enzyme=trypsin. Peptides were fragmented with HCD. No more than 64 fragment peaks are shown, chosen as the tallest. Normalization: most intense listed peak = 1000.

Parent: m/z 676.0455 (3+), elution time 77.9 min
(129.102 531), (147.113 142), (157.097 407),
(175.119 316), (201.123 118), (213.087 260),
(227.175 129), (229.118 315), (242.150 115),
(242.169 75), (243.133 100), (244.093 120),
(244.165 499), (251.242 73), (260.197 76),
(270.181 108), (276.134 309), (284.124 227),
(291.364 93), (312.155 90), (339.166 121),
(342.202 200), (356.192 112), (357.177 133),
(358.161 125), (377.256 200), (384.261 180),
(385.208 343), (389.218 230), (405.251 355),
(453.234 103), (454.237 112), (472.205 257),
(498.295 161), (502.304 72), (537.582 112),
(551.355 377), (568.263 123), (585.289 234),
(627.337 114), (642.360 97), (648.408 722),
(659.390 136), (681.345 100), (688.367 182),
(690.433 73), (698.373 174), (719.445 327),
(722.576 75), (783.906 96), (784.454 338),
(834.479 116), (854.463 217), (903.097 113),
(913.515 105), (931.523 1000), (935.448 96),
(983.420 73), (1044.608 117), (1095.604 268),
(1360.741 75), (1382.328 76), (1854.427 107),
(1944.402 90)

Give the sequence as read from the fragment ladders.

A precursor at m/z 676.0455 with charge 3+ means a neutral mass of 2025.115 Da.

y ladder, read from the C-terminal end, beginning with water plus a proton (19.018):
y1 147.113: +128.095 = K
y2 244.165: +97.052 = P
y 551.355: +307.190 = a gap, left open
y 648.408: +97.053 = P
y 719.445: +71.037 = A
y 834.479: +115.034 = D
y 931.523: +97.044 = P
y 1044.608: +113.085 = L/I
What is left from the last y ion to MH+: 981.51 = a gap, left open

Take a proton (1.007) as the start and read the b series from the N-terminus:
b 157.097: +156.090 = a gap that could be R, or G + V
b 270.181: +113.084 = L/I
b 385.208: +115.027 = D
b 498.295: +113.087 = L/I
b 627.337: +129.042 = E
b 854.463: +227.126 = a gap that could be A + R, or L/I + N, or Q + V
b 1095.604: +241.141 = a gap that could be L/I + Q

Given the precursor mass, the b ion at 854.463 and the y ion at 1044.608 break bonds that are 128.06 apart: Q

These steps get as far as [156.090 Da]LDLE[227.126 Da]QLPDAP[307.190 Da]PK, leaving the gaps open. Each L may be isoleucine.

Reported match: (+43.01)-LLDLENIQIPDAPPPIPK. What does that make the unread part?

Gap 156.090 -> (+43.01)-L (156.090)
Gap 227.126 -> NI (227.127)
Gap 307.190 -> PPI (307.190)
The whole peptide comes to 2025.115 Da, against 2025.115 measured.

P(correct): 0.99
Assigned peaks: {"a1": 129.102, "y1": 147.113, "b1": 157.097, "int. LD-CO": 201.123, "int. PD": 213.087, "int. LD": 229.118, "int. IQ": 242.150, "int. LE": 243.133, "int. EN": 244.093, "y2": 244.165, "b2": 270.181, "int. PDA": 284.124, "int. LEN-H2O": 339.166, "int. LDL": 342.202, "int. NIQ": 356.192, "int. LEN": 357.177, "int. DLE": 358.161, "b3": 385.208, "int. PPPI": 405.251, "int. DLEN": 472.205, "b4": 498.295, "int. PPPIP": 502.304, "y5": 551.355, "b5": 627.337, "y6": 648.408, "y7": 719.445, "y8": 834.479, "b7": 854.463, "y9-H2O": 913.515, "y9": 931.523, "y10": 1044.608, "b9": 1095.604}